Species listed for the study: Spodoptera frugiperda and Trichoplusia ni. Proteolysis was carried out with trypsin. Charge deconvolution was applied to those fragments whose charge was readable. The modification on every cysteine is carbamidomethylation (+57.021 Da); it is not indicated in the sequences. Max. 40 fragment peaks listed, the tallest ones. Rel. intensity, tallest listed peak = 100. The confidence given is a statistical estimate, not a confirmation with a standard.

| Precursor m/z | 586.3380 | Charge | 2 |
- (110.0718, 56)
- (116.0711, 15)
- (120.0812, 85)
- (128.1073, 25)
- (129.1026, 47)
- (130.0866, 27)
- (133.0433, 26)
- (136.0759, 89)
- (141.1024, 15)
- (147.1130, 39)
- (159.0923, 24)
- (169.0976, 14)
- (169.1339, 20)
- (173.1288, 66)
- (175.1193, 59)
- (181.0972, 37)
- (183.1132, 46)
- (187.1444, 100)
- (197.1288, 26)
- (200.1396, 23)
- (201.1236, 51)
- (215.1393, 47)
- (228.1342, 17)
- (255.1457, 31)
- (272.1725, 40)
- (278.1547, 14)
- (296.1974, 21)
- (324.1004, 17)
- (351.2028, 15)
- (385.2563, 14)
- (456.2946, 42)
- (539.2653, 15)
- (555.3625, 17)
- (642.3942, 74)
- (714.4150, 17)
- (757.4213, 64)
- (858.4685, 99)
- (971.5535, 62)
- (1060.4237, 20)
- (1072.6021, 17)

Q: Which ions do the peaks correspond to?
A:
175.1193: y_1
272.1725: y_2
385.2563: y_3
456.2946: y_4
555.3625: y_5
642.3942: y_6
757.4213: y_7
858.4685: y_8
971.5535: y_9
1072.6021: y_10
201.1236: b_2
255.1457: y_2-17
183.1132: b_2-18
296.1974: b_3-18
173.1288: a_2
187.1444: int(TL-28)
197.1288: int(TL-18)
215.1393: int(TL)

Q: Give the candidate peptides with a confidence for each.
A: VTLTDSVALPR
Estimated probability: 99%
Next best: none